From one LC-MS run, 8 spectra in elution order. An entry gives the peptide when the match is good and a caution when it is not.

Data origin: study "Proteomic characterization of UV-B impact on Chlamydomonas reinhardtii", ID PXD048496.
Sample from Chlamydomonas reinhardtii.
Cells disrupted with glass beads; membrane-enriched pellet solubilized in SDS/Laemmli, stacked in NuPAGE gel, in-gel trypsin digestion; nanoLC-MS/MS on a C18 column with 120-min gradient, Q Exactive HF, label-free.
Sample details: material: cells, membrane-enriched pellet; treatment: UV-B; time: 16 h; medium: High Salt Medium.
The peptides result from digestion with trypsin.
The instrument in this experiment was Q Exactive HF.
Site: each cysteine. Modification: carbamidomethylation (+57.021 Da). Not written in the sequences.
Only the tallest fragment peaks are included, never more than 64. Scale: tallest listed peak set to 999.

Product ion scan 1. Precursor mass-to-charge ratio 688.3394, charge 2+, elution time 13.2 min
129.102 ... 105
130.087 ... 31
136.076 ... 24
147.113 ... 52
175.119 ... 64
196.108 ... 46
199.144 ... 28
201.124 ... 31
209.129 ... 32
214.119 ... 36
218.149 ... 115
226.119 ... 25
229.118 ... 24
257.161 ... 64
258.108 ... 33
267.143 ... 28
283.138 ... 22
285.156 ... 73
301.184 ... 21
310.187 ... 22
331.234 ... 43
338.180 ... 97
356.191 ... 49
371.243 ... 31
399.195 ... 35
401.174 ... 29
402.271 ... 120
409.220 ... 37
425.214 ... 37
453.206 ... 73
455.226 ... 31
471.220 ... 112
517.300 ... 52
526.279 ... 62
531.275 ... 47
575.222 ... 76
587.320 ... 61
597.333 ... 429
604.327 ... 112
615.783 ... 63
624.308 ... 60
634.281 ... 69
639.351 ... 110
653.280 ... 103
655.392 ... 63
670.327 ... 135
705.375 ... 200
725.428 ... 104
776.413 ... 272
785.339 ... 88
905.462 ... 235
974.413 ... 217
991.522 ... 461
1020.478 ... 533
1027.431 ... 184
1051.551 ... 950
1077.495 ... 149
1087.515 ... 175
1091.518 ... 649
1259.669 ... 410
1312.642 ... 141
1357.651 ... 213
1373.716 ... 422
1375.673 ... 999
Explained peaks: a1+ (129.10), y1-NH3+ (130.09), y1+ (147.11), b2-H2O+ (196.11), y2-NH3+ (201.12), b2+ (214.12), y2+ (218.15), a3+ (257.16), int. AAD (258.11), b3-H2O+ (267.14), b3+ (285.16), y3+ (331.23), b4-H2O+ (338.18), b4+ (356.19), y4+ (402.27), b5-H2O+ (453.21), b5+ (471.22), y5+ (517.30), y6+ (604.33), b7-H2O+ (653.28), y7+ (705.38), y8+ (776.41), y9+ (905.46), b10+ (974.41), y10+ (1020.48), b11-H2O+ (1027.43), y11+ (1091.52), parent+ (1375.67)
Candidate: [Formyl]-KGAADEATSDALAK [high]
Intensity explained: 50% | Source protein: Uncharacterized protein (CHLRE_13g581600v5, A8HTX7) | Protein positions: 219-232

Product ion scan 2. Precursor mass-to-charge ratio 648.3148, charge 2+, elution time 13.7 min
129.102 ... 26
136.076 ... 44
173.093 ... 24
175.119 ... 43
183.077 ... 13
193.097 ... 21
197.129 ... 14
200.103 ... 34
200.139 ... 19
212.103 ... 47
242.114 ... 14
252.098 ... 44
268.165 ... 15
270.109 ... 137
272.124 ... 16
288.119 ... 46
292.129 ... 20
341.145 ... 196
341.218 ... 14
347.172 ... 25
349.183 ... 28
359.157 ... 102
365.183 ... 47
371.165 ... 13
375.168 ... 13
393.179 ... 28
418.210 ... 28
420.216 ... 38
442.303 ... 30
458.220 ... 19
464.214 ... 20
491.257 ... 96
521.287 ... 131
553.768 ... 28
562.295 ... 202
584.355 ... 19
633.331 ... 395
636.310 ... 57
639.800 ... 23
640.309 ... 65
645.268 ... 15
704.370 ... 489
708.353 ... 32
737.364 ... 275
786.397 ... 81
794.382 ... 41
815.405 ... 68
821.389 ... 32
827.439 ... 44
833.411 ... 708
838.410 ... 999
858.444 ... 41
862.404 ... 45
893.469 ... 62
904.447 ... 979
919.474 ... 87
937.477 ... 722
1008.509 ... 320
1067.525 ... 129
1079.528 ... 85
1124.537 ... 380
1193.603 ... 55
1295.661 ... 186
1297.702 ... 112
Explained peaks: y1+ (175.12), b3-H2O+ (270.11), b3+ (288.12), b4-H2O+ (341.15), int. MSK (347.17), b4+ (359.16), b5+ (458.22), y4+ (521.29), y5+ (636.31), parent-NH3++ (639.80), y6+ (737.36), y7-NH3+ (821.39), y7+ (838.41), y8-H2O+ (919.47), y8+ (937.48), y9+ (1008.51)
Candidate: [Formyl]-ASTAVTTDMSKR [moderate]; AST[Formyl]AVTTDMSKR [very low]; AS[Formyl]TAVTTDMSKR [very low]

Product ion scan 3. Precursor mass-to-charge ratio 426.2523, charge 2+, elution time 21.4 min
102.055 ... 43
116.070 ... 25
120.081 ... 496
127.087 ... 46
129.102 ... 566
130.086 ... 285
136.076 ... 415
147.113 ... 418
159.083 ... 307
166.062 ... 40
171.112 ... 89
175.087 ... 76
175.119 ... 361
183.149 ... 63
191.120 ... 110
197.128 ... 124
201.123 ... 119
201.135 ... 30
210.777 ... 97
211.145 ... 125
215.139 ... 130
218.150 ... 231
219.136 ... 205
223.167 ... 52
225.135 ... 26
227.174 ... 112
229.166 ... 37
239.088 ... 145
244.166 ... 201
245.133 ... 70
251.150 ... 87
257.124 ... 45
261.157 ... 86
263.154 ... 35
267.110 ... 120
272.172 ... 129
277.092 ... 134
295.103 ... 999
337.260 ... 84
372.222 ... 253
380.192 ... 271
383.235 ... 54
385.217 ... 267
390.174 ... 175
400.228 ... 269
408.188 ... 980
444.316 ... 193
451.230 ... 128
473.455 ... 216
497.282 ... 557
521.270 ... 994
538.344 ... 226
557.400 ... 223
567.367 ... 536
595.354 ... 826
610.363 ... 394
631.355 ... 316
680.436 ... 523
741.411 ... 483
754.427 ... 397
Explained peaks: imm(E) (102.06), y1-H2O+ (129.10), y1-NH3+ (130.09), y1+ (147.11), y2-NH3+ (201.12), y2+ (218.15), a2+ (267.11), b2-H2O+ (277.09), b2+ (295.10), a3+ (380.19), b3-H2O+ (390.17), b3+ (408.19), y4+ (444.32), b4+ (521.27), y5+ (557.40)
Candidate: [Formyl]-EHILLAK [low]

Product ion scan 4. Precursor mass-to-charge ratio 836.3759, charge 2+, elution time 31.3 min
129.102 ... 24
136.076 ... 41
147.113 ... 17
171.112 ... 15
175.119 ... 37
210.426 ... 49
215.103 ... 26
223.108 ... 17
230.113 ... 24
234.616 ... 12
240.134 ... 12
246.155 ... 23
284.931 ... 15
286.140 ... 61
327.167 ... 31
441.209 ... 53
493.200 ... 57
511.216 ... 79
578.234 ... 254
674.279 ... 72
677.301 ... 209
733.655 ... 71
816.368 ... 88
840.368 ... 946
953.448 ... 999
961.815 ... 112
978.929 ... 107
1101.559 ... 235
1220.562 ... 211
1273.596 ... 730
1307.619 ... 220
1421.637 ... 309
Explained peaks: imm(Y) (136.08), int. GI (171.11), y1+ (175.12), a2+ (223.11), y5+ (578.23), y6+ (677.30), y7+ (840.37), y8+ (953.45), y11+ (1220.56), y12+ (1307.62), y13+ (1421.64)
Candidate: YSNSD[Dehydrated]GIIYVGCGER [high]
Intensity explained: 63% | Source protein: H(+)-transporting two-sector ATPase (CHLRE_10g461050v5, A8I164) | Protein positions: 259-273

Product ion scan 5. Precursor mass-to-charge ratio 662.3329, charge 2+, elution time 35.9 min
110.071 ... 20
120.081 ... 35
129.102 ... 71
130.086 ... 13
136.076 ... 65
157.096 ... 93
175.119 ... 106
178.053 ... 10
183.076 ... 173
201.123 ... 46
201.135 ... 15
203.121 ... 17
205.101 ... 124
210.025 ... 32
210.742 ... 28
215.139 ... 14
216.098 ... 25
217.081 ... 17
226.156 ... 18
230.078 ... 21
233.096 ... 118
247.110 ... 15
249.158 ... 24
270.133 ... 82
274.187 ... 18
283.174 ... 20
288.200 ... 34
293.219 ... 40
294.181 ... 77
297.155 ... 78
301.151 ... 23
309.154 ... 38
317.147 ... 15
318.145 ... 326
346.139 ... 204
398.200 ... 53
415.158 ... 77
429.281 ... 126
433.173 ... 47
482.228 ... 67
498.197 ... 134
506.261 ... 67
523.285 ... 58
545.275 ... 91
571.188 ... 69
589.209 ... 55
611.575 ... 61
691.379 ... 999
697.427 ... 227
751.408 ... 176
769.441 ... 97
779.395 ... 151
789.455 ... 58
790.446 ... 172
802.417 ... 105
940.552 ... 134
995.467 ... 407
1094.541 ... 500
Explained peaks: imm(F) (120.08), y1-H2O+ (129.10), y1-NH3+ (130.09), imm(Y) (136.08), b2+ (183.08), y2+ (294.18), int. PAQ (297.16), int. AQT (301.15), a3+ (318.15), b3+ (346.14), int. PAQT (398.20), b4-H2O+ (415.16), b4+ (433.17), y4-NH3+ (506.26), y4+ (523.29), int. PAQTF (545.28), y6+ (691.38), y7+ (790.45)
Candidate: [Formyl]-GPYSTVPAQTFK [high]
Intensity explained: 44% | Source protein: Transaldolase (CHLRE_01g032650v5, A0A2K3E6V1) | Protein positions: 43-54

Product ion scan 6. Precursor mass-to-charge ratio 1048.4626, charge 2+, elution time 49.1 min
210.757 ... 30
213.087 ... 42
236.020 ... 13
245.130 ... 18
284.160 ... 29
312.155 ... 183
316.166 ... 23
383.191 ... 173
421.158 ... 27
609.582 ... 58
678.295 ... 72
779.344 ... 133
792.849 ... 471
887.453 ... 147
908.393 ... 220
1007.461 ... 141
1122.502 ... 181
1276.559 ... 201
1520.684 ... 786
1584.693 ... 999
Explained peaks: b2+ (213.09), int. PF (245.13), a3+ (284.16), b3+ (312.16), int. PFA (316.17), b4+ (383.19), y8+ (779.34), y15++ (792.85), y9+ (908.39), y10+ (1007.46), y13-CH4SO+ (1276.56), y15-CH4SO+ (1520.68), y15+ (1584.69)
Candidate: [Formyl]-SPVAEPFAM[Oxidation]DVESQSSDGAK [very low]

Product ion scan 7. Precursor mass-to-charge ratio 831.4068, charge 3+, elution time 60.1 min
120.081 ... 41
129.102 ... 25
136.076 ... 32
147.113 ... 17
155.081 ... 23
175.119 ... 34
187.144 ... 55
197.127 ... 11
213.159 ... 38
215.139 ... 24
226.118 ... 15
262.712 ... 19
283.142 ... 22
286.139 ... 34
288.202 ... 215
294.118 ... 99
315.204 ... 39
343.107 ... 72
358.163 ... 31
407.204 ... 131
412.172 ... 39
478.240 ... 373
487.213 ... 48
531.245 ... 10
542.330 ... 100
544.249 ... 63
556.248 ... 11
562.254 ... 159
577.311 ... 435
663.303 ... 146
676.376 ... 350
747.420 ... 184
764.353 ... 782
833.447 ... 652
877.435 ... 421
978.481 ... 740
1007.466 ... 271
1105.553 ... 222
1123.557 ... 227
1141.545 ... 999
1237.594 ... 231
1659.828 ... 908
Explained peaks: imm(F) (120.08), imm(Y) (136.08), y1+ (175.12), int. TL-CO (187.14), int. TL-H2O (197.13), int. TL (215.14), b2+ (294.12), b3+ (407.20), b4+ (478.24), y5-H2O+ (544.25), y5+ (562.25), b5+ (577.31), y6+ (663.30), b6+ (676.38), b7+ (747.42), y7+ (764.35), y8+ (877.44), y9+ (978.48), y10+ (1141.55)
Candidate: [Formyl]-HQLAVVAANNGTFYTLTTGSNER [high]
Intensity explained: 61% | Source protein: PsbP C-terminal domain-containing protein (CHLRE_12g509050v5, A8IKE6) | Protein positions: 176-198

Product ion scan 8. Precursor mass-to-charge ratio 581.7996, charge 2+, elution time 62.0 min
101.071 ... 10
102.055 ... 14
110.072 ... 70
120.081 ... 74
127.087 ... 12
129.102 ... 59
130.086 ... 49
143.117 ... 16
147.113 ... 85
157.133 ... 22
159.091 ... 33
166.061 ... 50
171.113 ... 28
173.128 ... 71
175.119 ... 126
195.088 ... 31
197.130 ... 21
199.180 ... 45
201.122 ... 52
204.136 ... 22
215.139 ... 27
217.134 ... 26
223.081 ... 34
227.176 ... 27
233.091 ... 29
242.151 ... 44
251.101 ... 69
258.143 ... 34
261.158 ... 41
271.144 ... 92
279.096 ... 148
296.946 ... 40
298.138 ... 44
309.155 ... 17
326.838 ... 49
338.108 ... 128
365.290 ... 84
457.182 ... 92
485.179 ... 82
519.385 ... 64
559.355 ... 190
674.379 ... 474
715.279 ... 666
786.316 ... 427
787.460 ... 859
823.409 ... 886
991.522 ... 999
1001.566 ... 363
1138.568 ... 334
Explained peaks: imm(H) (110.07), imm(F) (120.08), y1-H2O+ (129.10), y1-NH3+ (130.09), y1+ (147.11), b1+ (166.06), a2+ (195.09), b2+ (223.08), b3+ (338.11), a4+ (457.18), b4+ (485.18), b6-H2O+ (715.28), b7-H2O+ (786.32)
Candidate: [Formyl]-HGDFFTAVLK [high]
Intensity explained: 25%